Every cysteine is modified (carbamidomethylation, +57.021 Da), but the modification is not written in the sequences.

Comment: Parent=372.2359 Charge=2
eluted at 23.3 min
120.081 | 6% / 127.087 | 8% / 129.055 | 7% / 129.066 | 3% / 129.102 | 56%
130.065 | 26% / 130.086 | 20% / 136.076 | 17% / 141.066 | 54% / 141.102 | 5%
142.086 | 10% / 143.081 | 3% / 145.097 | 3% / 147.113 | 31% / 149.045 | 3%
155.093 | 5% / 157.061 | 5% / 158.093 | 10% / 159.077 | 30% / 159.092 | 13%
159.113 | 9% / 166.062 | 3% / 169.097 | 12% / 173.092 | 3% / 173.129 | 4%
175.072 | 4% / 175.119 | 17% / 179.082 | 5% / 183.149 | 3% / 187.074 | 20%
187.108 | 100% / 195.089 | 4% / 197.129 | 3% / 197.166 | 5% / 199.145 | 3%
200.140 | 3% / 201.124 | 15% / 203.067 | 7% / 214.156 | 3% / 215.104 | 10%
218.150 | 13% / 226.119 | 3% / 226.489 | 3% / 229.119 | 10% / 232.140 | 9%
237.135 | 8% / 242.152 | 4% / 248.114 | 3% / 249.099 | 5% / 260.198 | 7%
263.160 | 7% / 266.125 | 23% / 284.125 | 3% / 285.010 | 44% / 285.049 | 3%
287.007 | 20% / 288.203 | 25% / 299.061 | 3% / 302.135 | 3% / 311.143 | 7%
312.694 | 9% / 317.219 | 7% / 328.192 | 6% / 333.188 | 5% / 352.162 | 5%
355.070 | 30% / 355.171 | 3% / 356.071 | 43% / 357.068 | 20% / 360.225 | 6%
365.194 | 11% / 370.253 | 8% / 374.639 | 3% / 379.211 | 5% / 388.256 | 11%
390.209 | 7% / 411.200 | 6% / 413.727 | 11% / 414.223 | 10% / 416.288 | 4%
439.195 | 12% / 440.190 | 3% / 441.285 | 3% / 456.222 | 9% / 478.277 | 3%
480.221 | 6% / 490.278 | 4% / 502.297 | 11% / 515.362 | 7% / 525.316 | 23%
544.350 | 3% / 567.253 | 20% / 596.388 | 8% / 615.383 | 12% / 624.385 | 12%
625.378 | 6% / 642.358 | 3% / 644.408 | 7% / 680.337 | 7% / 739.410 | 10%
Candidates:
* VEVVVAK, probable
Intensity explained: 16% | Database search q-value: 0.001 | Residues whose order the peaks leave open: none
Annotation:
129.102,y1-H2O
147.113,y1
130.086,y1-NH3
201.124,a2
218.150,y2
229.119,b2
515.362,y5
644.408,y6
317.219,y3
328.192,b3
416.288,y4
200.140,y2-H2O

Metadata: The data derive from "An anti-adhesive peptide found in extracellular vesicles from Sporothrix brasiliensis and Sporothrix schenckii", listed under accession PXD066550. Sample species: Sporothrix sp. Protein digestion was performed with trypsin. Which instrument and fragmentation? Orbitrap Exploris 480 and HCD.